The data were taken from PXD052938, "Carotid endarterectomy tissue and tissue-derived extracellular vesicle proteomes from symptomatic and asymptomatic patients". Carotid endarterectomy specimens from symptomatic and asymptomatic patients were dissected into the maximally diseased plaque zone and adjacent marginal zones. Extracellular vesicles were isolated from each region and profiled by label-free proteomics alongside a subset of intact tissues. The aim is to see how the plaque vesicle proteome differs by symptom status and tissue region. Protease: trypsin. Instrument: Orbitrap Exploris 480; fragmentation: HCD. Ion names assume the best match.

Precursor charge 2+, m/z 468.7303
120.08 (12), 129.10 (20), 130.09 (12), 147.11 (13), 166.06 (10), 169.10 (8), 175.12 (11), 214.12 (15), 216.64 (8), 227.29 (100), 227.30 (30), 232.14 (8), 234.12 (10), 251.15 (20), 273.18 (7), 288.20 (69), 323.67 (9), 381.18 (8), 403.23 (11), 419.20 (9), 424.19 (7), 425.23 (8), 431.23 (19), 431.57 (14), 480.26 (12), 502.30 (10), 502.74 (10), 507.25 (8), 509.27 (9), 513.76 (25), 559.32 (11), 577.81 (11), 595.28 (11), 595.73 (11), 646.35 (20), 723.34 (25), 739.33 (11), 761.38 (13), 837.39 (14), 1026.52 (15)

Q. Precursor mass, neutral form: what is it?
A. In daltons, 935.446, from (m/z − 1.00728) × 2.

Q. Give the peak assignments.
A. 175.12 (y1 +R), 232.14 (y2 +G), 480.26 (y4 +TF), 595.28 (y5 +D), 723.34 (y6 +Q), 837.39 (y7 +N), 419.20 (y7(2+)), 214.12 (b2 +VN), 120.08 (Imm-F)

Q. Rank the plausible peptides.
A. {"VNQDTFGR": 0.99}